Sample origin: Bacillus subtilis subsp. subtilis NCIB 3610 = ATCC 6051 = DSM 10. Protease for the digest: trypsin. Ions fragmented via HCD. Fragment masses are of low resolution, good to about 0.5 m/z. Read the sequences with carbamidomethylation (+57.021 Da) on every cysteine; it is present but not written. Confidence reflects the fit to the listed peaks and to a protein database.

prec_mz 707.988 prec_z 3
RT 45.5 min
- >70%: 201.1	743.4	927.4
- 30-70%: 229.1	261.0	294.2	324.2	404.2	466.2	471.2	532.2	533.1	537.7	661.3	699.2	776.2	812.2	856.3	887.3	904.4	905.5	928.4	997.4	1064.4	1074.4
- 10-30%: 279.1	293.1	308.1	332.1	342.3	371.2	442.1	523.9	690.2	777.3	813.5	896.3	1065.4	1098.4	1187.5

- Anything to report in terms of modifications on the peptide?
  No reportable modification.

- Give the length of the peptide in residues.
  Residue count: 17.

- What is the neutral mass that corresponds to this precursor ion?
  It comes to 2120.942 Da, via (m/z − 1.00728) × 3.

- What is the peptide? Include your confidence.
  YDYEQLVFCQDEQSGLK (0.99)

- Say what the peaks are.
  y4 404.2 | y5 532.2 | y6 661.3 | y8 904.4 | y9 1064.4 | y9^2 533.1 | b2 279.1 | b3 442.1 | b5 699.2 | b6 812.2 | y9-H2O^2 523.9 | b2-H2O 261.0 | y7 or y13^2 776.2 | y8 iso1 905.5 | y9 iso1 1065.4

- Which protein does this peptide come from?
  Leucine dehydrogenase (yqiT, P54531), residues 10 to 26.

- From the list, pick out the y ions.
  y4, y5, y6, y8 and y9.